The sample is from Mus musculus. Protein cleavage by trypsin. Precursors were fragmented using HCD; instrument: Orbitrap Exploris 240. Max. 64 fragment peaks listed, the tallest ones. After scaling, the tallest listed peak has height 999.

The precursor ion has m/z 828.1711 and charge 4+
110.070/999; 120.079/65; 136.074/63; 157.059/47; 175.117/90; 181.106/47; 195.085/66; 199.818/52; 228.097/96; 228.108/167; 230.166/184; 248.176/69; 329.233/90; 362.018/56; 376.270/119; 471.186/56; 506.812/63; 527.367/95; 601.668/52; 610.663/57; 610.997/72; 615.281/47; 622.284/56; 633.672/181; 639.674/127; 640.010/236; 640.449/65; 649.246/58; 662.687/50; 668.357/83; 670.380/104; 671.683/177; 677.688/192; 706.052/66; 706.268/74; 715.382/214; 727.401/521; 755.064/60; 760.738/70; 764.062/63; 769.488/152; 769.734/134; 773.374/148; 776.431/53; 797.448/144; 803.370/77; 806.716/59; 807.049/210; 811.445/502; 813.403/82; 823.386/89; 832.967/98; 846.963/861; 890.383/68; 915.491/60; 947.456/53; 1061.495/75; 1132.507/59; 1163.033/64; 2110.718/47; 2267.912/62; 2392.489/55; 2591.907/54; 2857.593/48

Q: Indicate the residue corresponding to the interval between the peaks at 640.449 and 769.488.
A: With a residue mass of 129.043, glutamate (E) matches the gap of 129.039.

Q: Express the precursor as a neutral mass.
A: In daltons, 3308.655, from (m/z − 1.00728) × 4.

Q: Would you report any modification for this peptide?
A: Yes. The peptide carries the following: a TMT 6/10/11-plex tag on the N-terminus.

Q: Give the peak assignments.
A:
ion	m/z
y(5)	649.246
y(6)	706.268
y(8)	890.383
b(1)	329.233
b(3)	527.367
b(4)	640.449
b(5)	769.488
b(7)++	506.812
b(10)++	670.380
b(11)++	727.401
b(13)++	811.445
b(14)++	846.963
b(15)++	915.491
b(15)+++	610.663
b(16)+++	639.674
b(17)+++	677.688
b(18)+++	715.382
b(19)+++	769.734
int. GH	195.085
imm H	110.070
imm Y	136.074
cleaved tag	230.166
b(15)+++ iso1	610.997
b(16)+++ iso1	640.010

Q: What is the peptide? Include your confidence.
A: {"(+229.16)-VVVLESRPTENPAAHSNLYILAGHENSY": "high, 99%"}

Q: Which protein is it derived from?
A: Mitogen-activated protein kinase kinase kinase kinase 5 (Map4k5, Q8BPM2), residues 820 to 847.